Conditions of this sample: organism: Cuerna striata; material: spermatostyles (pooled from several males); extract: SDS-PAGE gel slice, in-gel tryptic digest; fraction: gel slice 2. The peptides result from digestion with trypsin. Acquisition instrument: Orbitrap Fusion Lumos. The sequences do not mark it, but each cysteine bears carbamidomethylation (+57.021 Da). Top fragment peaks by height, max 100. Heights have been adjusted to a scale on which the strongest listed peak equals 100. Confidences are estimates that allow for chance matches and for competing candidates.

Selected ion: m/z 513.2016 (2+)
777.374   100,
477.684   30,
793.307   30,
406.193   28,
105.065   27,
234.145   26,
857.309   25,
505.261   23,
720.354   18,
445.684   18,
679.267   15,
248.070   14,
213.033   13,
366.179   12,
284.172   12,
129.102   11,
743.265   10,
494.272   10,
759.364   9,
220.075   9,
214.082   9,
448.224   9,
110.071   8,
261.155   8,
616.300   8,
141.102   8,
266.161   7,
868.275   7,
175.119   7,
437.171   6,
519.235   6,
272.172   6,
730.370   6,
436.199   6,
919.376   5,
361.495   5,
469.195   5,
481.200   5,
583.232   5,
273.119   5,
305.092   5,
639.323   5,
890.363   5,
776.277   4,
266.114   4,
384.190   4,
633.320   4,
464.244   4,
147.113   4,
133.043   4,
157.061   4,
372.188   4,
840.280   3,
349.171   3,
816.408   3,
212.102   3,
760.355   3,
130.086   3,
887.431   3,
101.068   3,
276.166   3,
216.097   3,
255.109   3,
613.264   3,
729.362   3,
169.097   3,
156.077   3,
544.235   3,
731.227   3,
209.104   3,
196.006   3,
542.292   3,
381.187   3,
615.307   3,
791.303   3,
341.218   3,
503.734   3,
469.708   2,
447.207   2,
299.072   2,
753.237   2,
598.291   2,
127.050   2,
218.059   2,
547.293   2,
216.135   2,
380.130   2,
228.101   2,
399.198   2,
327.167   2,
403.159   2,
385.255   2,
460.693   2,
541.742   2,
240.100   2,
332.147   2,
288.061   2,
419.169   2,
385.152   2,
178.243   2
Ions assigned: 175.12 [y1 +R] | 276.17 [y2 +T] | 436.20 [y3 +C] | 583.23 [y4 +M[Oxidation]] | 743.27 [y5 +C] | 857.31 [y6 +N] | 477.68 [y7^2+ +P] | 169.10 [b2 +AP] | 419.17 [y3-NH3] | 519.24 [y4-CH4SO] | 679.27 [y5-CH4SO] | 793.31 [y6-CH4SO] | 840.28 [y6-NH3] | 890.36 [y7-CH4SO] | 445.68 [y7-CH4SO^2+] | 266.11 [b3-NH3] | 141.10 [a2] | 481.20 [precursor-CH4SO^2+] | 133.04 [imm. C(cam)]
Leading candidate: APNCM[Oxidation]CTR
Confidence in the match: probable, 90%
Could also be: n/a
Calculated monoisotopic mass: 1024.3889 Da
Mass error: -0.2 ppm
Intensity explained: 25%
Order taken from the database: none
Probably co-isolated: SCGSQVGDSK, 2+, precursor 512.72. Ions: 147.11 [y1] | 234.15 [y2] | 248.07 [b2] | 305.09 [b3] | 349.17 [y3] | 406.19 [y4] | 505.26 [y5] | 633.32 [y6] | 720.35 [y7] | 777.37 [y8] | 791.30 [b8]